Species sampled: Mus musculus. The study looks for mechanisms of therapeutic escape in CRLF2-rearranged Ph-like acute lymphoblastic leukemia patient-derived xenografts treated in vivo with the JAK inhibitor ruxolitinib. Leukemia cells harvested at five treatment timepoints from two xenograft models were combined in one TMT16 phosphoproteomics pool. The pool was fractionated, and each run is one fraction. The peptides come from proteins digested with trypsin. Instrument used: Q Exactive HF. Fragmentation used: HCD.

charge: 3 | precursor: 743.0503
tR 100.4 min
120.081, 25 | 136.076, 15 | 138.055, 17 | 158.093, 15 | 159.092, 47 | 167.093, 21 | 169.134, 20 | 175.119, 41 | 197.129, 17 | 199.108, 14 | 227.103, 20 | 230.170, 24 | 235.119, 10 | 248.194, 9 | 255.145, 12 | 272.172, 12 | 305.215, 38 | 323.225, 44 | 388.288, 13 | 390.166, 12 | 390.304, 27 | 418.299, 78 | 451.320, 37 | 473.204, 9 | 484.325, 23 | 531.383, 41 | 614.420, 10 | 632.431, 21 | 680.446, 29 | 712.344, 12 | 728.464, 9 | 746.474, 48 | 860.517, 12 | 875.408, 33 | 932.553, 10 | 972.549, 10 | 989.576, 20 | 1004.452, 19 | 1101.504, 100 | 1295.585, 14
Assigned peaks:
  175.119 y1 +R
  712.344 y5
  875.408 y6 +Y
  1004.452 y7 +E
  1101.504 y8 +P
  1295.585 y10 +GH
  418.299 b1 +[TMTpro]-I
  531.383 b2 +L
  632.431 b3 +T
  746.474 b4 +N
  932.553 b5 +W
  989.576 b6 +G
  158.093 y1-NH3
  614.420 b3-H2O
  728.464 b4-H2O
  972.549 b6-NH3
  390.304 a1
  199.108 int(PE-CO)
  227.103 int(PE)
  235.119 int(HP)
  390.166 int(PEY)
  136.076 imm(Y)
  159.092 imm(W)
  305.215 cleaved tag
Interpretation: [TMTpro]-ILTNWGHPEYTC[Carbamidomethyl]IYR
Reliability: 99%
Calculated mass: 2226.1216 Da
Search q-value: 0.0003
Measured neutral mass: 2226.129 Da
Residues whose order the peaks leave open: T11-Y14